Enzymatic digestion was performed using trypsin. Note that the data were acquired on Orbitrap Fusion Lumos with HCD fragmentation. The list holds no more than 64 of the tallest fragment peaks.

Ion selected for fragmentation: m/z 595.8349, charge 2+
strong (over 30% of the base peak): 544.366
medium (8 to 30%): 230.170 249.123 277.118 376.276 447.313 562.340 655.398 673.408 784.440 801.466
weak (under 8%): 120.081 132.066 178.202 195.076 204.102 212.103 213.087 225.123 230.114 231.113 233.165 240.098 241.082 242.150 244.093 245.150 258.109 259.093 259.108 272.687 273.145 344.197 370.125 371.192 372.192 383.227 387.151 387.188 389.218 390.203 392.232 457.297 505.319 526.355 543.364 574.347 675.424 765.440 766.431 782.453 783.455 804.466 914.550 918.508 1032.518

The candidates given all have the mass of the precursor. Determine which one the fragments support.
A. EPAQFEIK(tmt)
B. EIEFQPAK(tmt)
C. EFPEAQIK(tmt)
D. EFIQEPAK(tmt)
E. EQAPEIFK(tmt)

It's D: EFIQEPAK(tmt). b and y ions matched in the spectrum: 1 for A, 3 for B, 3 for C, 8 for D and 2 for E.

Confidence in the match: 99%
Assignments:
m/z 120.081: immonium F
m/z 230.114: internal-QE-CO
m/z 230.170: tag ion
m/z 240.098: internal-QE-H2O
m/z 242.150: internal-IQ
m/z 249.123: a2
m/z 258.109: internal-QE
m/z 259.108: b2-H2O
m/z 277.118: b2
m/z 371.192: internal-IQE
m/z 372.192: b3-H2O
m/z 376.276: y1
m/z 389.218: internal-FIQ
m/z 390.203: b3
m/z 392.232: y5-H2O^2+
m/z 447.313: y2
m/z 526.355: y3-H2O
m/z 544.366: y3
m/z 655.398: y4-H2O
m/z 673.408: y4
m/z 783.455: y5-H2O
m/z 784.440: y5-NH3
m/z 801.466: y5
m/z 914.550: y6